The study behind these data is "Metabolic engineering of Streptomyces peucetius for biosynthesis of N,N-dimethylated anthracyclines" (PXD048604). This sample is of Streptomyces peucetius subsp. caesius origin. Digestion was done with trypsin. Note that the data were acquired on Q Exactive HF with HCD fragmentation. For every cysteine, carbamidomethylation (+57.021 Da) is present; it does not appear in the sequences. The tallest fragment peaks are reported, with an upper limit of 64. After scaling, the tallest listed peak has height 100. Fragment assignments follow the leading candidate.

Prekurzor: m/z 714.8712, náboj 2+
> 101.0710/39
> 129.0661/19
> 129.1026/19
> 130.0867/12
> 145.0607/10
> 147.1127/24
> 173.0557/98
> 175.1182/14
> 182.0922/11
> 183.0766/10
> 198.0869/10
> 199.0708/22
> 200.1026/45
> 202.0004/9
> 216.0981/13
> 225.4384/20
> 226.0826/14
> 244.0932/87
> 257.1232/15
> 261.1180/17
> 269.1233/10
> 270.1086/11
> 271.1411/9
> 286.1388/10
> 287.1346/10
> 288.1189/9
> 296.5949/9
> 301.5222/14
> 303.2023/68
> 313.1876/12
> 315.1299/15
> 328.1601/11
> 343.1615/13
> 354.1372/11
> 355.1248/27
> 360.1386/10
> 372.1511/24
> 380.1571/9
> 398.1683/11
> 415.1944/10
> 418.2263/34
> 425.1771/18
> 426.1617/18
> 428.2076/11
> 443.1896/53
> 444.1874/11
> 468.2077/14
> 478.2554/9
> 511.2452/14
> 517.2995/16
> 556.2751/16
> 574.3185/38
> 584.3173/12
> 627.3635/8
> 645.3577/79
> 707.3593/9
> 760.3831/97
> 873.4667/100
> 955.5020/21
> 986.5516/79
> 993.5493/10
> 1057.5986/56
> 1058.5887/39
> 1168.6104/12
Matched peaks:
y1 +K	147.11
y3 +GV	303.20
y4 +D	418.23
y5 +V	517.30
y6 +G	574.32
y7 +A	645.36
y8 +D	760.38
y9 +I	873.47
y10 +L	986.55
y11 +A	1057.60
b2 +DG	173.06
b3 +A	244.09
b4 +Q	372.15
b5 +A	443.19
b6 +L	556.28
y1-H2O	129.10
y1-NH3	130.09
y12-NH3	1168.61
y12-H2O(2+)	584.32
b3-H2O	226.08
b4-H2O	354.14
b4-NH3	355.12
b5-H2O	425.18
b5-NH3	426.16
a2	145.06
a3	216.10
a5	415.19
int. GA	129.07
int. AQ	200.10
int. GAQ	257.12
int. AQA	271.14
int. QAL	313.19
int. GAQA	328.16
int. DAGV	343.16
Imm-Q	101.07
Peptide: DGAQALIDAGVDGVK
Conf.: 99%
PTMs: none
Chemical formula: C60H101N17O23
Precursor error: +1.6 ppm
Matched intensity: 76%
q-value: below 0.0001
Protein: Inosine-5'-monophosphate dehydrogenase (guaB, A0ABY6IA49)
Residues: 287-301
Taxon: Streptomyces peucetius
Order not fixed by the main ion series: D1-G2, G13-V14